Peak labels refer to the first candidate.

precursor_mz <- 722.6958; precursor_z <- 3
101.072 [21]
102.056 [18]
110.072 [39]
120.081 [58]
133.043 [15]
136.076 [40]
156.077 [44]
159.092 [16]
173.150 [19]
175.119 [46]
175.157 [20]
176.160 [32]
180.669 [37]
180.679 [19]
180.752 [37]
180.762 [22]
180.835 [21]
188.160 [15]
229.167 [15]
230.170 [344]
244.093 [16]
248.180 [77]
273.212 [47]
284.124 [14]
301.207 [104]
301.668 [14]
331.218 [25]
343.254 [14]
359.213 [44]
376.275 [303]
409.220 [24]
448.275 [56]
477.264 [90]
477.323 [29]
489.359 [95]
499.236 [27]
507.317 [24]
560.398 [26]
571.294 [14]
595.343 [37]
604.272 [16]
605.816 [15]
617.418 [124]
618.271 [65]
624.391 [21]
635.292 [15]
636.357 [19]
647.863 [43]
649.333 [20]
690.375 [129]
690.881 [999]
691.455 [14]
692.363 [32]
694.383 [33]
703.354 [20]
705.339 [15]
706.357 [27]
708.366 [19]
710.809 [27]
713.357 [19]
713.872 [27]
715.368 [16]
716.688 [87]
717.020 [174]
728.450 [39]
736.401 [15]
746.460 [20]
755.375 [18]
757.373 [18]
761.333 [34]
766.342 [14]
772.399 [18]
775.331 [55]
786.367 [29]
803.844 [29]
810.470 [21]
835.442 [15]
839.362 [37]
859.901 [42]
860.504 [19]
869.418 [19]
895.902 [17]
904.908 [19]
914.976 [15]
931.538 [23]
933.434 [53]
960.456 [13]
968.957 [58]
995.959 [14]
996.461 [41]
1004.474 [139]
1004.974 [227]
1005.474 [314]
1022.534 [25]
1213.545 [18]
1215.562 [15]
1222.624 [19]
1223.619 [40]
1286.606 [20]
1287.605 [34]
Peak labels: 376.28: y1, 489.36: y2, 560.40: y3, 617.42: y4, 746.46: y5, 860.50: y6, 931.54: y7, 605.82: y10^2, 649.33: y11^2, 706.36: y12^2, 786.37: y13^2, 859.90: y14^2, 933.43: y15^2, 301.21: b1, 448.28: b2, 595.34: b3, 755.38: b4, 869.42: b5, 728.45: y5-H2O, 273.21: a1, 716.69: p-H2O^3, 717.02: p-NH3^3, 102.06: immonium E, 120.08: immonium F, 133.04: immonium C(cam), 230.17: tag ion
Top hit: [+229.1629]-AFFC[+57.0215]NSGAEANEGAIK[+229.1629] with a sodium ion in place of a proton (+21.982 Da); the site is not settled, probability 0.90
Organism: Oceanidesulfovibrio marinus
Measured neutral mass: 2165.066 Da

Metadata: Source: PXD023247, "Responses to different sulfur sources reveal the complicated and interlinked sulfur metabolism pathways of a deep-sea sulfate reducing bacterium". The sample was sourced from Oceanidesulfovibrio marinus. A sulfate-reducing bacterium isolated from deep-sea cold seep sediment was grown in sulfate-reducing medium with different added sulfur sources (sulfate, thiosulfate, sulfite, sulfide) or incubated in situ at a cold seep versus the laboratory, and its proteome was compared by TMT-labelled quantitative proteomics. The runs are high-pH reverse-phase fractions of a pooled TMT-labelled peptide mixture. Experimental condition: run type: fraction series; strain: CS1; material: cells. The protein sample was treated with trypsin for digestion. Instrument: Q Exactive Plus; fragmentation: HCD.